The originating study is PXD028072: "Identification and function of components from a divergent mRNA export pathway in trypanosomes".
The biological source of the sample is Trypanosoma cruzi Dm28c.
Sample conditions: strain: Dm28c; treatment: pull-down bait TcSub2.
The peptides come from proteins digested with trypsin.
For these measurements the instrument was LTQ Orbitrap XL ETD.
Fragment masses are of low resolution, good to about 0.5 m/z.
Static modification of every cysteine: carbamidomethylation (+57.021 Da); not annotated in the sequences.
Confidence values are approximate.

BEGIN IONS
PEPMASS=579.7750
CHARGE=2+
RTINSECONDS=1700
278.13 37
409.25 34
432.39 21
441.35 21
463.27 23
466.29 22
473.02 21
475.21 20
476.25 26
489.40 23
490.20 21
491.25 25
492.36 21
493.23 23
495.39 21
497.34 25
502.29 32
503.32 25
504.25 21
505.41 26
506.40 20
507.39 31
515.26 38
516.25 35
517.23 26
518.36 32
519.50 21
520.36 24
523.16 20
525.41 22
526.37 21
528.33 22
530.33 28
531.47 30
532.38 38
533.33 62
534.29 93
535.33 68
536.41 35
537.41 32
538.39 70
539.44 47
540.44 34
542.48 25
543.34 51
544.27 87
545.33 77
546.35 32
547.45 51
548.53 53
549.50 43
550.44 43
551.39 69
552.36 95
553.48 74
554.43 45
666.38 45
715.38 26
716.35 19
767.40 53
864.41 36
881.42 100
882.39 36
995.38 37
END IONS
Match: YNNTQEYVK
Confidence: 99%
Could also be: -
Modified residues: none
Elemental formula: C51H75N13O18
Calculated mass: 1157.5353 Da
Mass error: +0.1 ppm
Intensity explained: 21%
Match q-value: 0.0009
Protein's organism: Trypanosoma cruzi
Order not fixed by the main ion series: Y7-K9
Labelled peaks: 409.25 y3, 538.39 y4, 666.38 y5, 767.40 y6, 881.42 y7, 441.35 y7²⁺, 995.38 y8, 278.13 b2, 493.23 b4, 475.21 b4-H2O, 476.25 b4-NH3, 882.39 y7+i